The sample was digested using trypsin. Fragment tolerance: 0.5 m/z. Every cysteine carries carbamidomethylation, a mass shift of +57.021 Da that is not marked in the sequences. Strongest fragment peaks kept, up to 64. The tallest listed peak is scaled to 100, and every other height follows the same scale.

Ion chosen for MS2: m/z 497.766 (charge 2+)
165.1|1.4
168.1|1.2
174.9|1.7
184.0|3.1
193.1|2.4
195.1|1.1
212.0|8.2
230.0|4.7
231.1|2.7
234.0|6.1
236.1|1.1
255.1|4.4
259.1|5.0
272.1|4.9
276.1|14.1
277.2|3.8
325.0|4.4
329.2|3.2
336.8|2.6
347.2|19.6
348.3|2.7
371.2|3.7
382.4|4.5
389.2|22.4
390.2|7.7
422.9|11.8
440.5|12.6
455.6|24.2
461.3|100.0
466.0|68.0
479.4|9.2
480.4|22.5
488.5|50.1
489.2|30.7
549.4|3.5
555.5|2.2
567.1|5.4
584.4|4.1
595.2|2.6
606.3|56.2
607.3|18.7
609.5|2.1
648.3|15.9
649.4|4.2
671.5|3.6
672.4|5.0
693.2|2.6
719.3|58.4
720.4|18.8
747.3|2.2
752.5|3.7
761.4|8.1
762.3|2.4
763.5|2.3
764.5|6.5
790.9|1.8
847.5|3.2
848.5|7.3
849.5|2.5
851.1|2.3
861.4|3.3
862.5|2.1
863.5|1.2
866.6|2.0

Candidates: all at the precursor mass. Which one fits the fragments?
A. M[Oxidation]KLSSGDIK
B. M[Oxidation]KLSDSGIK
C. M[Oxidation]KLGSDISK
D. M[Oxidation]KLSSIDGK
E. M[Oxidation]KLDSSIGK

Option C, M[Oxidation]KLGSDISK. Series b and y, matched ions: 6 for A, 6 for B, 12 for C, 6 for D and 6 for E.

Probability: 0.99
Ions assigned:
234.0: y2+
259.1: b2-NH3+
276.1: b2+
329.2: y3-H2O+
347.2: y3+
371.2: b3-H2O+
389.2: b3+
390.2: b3+ isotope
488.5: precursor-H2O++
606.3: y6+
607.3: y6+ isotope
648.3: b6+
649.4: b6+ isotope
719.3: y7+
720.4: y7+ isotope
761.4: b7+
762.3: b7+ isotope
847.5: y8+
848.5: b8+
849.5: b8+ isotope